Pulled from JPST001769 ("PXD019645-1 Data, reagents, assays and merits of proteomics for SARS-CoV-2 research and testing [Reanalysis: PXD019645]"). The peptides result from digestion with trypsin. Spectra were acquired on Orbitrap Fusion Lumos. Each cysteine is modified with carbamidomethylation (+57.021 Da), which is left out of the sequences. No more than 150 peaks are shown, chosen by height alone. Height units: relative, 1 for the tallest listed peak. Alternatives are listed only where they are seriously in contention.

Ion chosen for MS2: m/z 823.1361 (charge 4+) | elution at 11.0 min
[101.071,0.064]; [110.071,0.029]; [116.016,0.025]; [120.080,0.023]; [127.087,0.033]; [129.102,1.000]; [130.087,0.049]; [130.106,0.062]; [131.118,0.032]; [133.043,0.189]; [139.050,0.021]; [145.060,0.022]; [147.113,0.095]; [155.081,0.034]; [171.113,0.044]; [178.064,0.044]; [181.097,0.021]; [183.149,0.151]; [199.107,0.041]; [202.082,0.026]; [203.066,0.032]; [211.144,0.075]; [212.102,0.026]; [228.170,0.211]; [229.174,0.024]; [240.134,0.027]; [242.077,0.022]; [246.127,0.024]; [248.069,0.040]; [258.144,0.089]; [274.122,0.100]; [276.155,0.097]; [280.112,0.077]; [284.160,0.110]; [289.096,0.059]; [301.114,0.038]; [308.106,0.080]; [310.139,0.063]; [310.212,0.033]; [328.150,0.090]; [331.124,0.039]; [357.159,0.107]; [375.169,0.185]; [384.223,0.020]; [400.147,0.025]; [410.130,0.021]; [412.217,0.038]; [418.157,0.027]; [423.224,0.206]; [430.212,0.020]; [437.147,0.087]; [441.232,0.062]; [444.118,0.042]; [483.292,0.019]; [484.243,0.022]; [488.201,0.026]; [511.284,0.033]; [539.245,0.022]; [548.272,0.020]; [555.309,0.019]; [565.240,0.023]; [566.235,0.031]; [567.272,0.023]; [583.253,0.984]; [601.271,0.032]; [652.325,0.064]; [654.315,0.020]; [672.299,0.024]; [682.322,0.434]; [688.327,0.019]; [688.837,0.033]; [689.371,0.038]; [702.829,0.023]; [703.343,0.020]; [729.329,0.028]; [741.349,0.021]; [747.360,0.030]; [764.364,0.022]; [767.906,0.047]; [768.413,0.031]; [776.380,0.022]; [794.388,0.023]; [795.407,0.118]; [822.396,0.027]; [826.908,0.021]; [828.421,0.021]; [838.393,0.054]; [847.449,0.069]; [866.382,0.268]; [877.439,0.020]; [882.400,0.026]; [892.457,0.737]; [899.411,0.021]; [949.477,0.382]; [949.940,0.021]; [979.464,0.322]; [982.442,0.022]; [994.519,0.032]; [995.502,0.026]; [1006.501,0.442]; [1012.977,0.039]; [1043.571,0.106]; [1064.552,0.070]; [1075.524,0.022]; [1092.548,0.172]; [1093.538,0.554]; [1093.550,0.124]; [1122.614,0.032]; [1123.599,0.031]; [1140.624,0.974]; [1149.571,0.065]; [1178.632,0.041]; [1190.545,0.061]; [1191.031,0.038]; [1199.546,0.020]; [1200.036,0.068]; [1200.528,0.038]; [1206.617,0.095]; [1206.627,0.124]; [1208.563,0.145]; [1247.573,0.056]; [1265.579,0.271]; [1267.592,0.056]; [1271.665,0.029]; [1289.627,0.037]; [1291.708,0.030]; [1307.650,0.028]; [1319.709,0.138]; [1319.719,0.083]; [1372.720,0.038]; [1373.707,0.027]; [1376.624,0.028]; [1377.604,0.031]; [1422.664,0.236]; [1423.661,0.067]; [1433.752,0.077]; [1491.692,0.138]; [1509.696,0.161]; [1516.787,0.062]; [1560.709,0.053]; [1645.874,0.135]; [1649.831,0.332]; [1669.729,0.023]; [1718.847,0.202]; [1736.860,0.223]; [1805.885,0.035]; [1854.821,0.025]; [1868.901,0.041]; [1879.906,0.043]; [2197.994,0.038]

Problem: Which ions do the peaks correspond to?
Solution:
  129.102 y1-H2O+
  583.253 y4+
  892.457 y7+
  1093.538 b10+
  1006.501 y9+
  682.322 y5+
  949.477 y8+
  1649.831 b16+
  1265.579 y12+
  1736.860 b17+
  228.170 b2+
  423.224 y3+
  1718.847 b17-H2O+
  133.043 C(cam) immonium
  1208.563 y11+
  1206.627 b11+
  795.407 y6+
  274.122 internal-LC
  276.155 y2+
  147.113 y1+
  328.150 internal-PTE
  258.144 y2-H2O+
  437.147 internal-CFE
  1319.719 b12+
  308.106 internal-CF
  280.112 internal-CF-CO
  1433.752 b14+
  211.144 b2-NH3+
  101.071 Q immonium
  310.139 internal-PTE-H2O
  441.232 b8-H2O++
  1516.787 b15-H2O+
  130.106 y1-H2O+ 13C
  1190.545 y11-H2O+
  289.096 internal-CQ
  1247.573 y12-H2O+
  130.087 y1-NH3+
  767.906 b15++
  171.113 internal-IG
  199.107 internal-PT
  1178.632 a11+
  248.069 internal-SC
  331.124 internal-GGTD
  1012.977 b19++
  301.114 internal-QGD
  1191.031 b24-NH3++
  155.081 internal-GP
  310.212 internal-PLV
  127.087 internal-GP-CO
  203.066 internal-DS
  768.413 b15++ 13C
  110.071 H immonium
  1376.624 y13-NH3+
  212.102 internal-GGP
  202.082 internal-SGG
  672.299 internal-PTELCA
  229.174 b2+ 13C
  246.127 internal-LC-CO
  565.240 y4-H2O+
  120.080 F immonium
  145.060 internal-SG
  1075.524 b10-H2O+
  181.097 internal-PT-H2O
  828.421 b7+
  1199.546 b24++
  555.309 b5+

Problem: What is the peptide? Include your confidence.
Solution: VKPTELCAGHLIGGTDSCQGDSGGPLVCFEK
Probability correct: 99%

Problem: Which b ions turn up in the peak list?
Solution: b2, b5, b7, b10, b11, b12, b14, b15, b16, b17, b19 and b24.

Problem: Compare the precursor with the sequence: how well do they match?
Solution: The m/z calculates to 823.1376, so the error is -1.8 ppm.

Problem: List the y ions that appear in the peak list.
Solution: y1, y2, y3, y4, y5, y6, y7, y8, y9, y11 and y12.